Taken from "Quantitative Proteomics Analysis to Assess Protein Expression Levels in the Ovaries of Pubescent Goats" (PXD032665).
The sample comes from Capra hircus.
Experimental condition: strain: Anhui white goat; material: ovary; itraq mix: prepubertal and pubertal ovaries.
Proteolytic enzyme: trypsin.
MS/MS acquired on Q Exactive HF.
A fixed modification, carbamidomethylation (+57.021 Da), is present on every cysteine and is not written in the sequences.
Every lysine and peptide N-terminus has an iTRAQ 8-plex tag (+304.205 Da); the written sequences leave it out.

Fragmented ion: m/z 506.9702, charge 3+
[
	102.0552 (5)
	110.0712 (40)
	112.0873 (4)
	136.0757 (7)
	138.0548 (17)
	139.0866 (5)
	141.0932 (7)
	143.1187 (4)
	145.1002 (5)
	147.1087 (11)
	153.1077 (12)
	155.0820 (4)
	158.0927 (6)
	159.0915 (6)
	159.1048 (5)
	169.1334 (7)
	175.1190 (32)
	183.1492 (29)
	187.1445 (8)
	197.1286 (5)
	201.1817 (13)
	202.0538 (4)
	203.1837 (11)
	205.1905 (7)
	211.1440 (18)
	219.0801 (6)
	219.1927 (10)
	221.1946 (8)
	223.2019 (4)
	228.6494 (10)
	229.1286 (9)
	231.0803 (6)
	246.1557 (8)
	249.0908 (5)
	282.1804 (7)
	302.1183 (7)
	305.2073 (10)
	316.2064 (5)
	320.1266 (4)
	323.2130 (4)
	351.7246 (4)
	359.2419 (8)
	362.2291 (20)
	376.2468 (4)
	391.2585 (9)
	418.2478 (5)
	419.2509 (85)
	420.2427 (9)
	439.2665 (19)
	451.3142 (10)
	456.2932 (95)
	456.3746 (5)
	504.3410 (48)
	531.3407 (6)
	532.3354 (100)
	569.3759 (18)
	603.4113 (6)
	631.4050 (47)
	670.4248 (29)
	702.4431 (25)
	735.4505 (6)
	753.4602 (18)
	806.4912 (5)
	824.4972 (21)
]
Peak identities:
112.0873 imm. R-17
158.0927 y1-17
175.1190 y1
183.1492 int. LP-28
211.1440 int. LP
219.0801 int. AM[Oxidation]
228.6494 y4^2
229.1286 y2-17
231.0803 int. M[Oxidation]T-18
246.1557 y2
249.0908 int. M[Oxidation]T
282.1804 int. PIA
302.1183 int. AM[Oxidation]T-18
320.1266 int. AM[Oxidation]T
359.2419 y3
362.2291 b1
391.2585 a2
419.2509 b2
439.2665 y4-17
456.2932 y4
504.3410 a3
532.3354 b3
569.3759 y5
603.4113 a4
631.4050 b4
670.4248 y6
702.4431 b5
753.4602 y7-64
824.4972 y8-64
Suggested sequence: GGIVAM[Oxidation]TLPIAR
Estimated confidence: very strong, 99%
Backbone bonds with an ion: 11 of 11 | Taxon: Capra hircus | Stretches of unproven order: none